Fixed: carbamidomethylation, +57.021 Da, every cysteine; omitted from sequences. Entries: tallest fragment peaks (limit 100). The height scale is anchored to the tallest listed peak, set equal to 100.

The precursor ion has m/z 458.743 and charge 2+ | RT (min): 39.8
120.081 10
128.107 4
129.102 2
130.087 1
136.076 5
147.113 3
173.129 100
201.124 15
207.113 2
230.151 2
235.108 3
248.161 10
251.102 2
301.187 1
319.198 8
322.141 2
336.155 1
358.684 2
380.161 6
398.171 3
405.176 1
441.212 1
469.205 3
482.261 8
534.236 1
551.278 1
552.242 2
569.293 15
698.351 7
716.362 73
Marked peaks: y1 147.113; y2 248.161; y3 319.198; y4 482.261; y5 569.293; y6 716.362; y6 2+ 358.684; b2 201.124; y1-H2O 129.102; y1-NH3 130.087; y2-H2O 230.151; y3-H2O 301.187; y5-H2O 551.278; y6-H2O 698.351; a2 173.129; int(FS-CO) 207.113; int(FS) 235.108; int(SY) 251.102; int(SYA) 322.141; int(YAT) 336.155; int(FSY-H2O) 380.161; int(FSY) 398.171; int(FSYA) 469.205; immonium F 120.081; immonium Y 136.076
Top hit: SIFSYATK - very strong
Molecular formula: C43H65N9O13; Calculated monoisotopic mass: 915.4702 Da; Matched intensity: 97%; Species: Homo sapiens; Neutral mass: 915.471 Da; Order not fixed by the main ion series: S1-I2

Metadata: Taxonomy: Homo sapiens. The spectra were recorded with HCD fragmentation.